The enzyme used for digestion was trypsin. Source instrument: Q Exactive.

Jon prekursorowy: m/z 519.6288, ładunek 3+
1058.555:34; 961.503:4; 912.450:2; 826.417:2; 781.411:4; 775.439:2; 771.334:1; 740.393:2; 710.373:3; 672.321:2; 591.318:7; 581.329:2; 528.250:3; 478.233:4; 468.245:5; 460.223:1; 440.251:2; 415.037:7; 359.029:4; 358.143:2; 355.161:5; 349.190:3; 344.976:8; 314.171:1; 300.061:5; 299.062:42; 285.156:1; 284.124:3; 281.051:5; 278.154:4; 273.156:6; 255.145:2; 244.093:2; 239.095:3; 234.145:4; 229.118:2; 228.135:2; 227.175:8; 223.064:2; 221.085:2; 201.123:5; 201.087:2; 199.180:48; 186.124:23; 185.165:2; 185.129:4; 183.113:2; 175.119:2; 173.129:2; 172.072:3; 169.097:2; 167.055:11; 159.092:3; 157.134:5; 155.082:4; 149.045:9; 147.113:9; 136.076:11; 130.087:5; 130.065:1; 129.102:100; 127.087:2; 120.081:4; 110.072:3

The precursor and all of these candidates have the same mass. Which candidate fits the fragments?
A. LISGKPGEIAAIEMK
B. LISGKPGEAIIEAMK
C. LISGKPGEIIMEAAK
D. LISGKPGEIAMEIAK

B
Per candidate, the matched b and y ions number 7 for A, 9 for B, 5 for C and 6 for D.

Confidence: 0.99
Fragment annotation: y1-H2O 129.102 | y1-NH3 130.087 | y1 147.113 | a2 199.180 | b2 227.175 | internal SGK-H2O 255.145 | internal SGK 273.156 | y2 278.154 | internal PGE 284.124 | internal EAI 314.171 | y3 349.190 | internal PGEA 355.161 | y4-H2O 460.223 | internal PGEAI 468.245 | y4 478.233 | internal PGEAII 581.329 | y5 591.318 | y7 775.439 | y9 961.503 | y10 1058.555